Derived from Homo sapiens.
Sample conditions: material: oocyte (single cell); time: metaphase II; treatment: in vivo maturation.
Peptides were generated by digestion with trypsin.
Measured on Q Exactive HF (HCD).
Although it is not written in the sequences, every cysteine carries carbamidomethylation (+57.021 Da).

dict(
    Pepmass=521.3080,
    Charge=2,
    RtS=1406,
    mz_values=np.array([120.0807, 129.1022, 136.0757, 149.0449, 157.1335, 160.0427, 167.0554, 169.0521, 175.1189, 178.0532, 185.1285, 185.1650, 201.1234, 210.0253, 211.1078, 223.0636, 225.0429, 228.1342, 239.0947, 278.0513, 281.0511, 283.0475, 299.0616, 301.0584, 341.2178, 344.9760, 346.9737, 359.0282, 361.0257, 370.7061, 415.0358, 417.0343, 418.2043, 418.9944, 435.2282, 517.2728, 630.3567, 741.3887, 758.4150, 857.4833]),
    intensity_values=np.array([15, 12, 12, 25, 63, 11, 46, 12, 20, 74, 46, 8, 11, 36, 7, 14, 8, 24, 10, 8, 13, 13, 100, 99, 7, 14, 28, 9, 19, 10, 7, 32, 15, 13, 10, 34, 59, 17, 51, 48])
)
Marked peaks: 175.1189 y1 +R, 418.2043 y3 +NE, 517.2728 y4 +V, 630.3567 y5 +L, 758.4150 y6 +Q, 857.4833 y7 +V, 185.1285 b2 +AI, 741.3887 y6-NH3, 370.7061 y6-H2O²⁺, 157.1335 a2, 341.2178 int IVQ
Best match: AIVQLVNER
Confidence: high, 99%
Elemental formula: C45H80N14O14 | Theoretical neutral mass: 1040.5978 Da | Cleavages seen: 6 of 8 | From protein: Platelet-activating factor acetylhydrolase IB subunit alpha1 (PAFAH1B3, Q15102) | Residues: 119-127 | Protein's organism: Homo sapiens | Precursor neutral mass: 1040.601 Da | Order not fixed by the main ion series: A1-I2, N7-E8